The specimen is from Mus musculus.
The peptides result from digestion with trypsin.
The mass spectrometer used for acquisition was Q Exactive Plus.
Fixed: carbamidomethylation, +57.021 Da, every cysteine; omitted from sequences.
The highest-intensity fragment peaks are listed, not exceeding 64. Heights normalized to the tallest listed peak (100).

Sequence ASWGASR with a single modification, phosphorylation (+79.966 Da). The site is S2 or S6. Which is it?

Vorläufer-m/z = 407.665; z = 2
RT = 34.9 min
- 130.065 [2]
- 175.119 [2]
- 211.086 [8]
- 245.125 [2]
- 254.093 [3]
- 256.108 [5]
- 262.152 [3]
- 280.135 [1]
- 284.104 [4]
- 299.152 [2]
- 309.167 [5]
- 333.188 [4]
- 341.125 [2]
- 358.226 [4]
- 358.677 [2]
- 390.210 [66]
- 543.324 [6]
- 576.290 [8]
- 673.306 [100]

The modification lies on S2, hence AS(+79.97)WGASR. The ion evidence from y3 at 333.188, y4 at 390.210 and y5 at 576.290 matches a modified S2 and not a modification on S6.

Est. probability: 0.99
Fragment assignments: 175.119 [y1]; 245.125 [y2-NH3]; 262.152 [y2]; 280.135 [y5-NH3^2]; 333.188 [y3]; 358.677 [prec-H3PO4^2]; 390.210 [y4]; 576.290 [y5]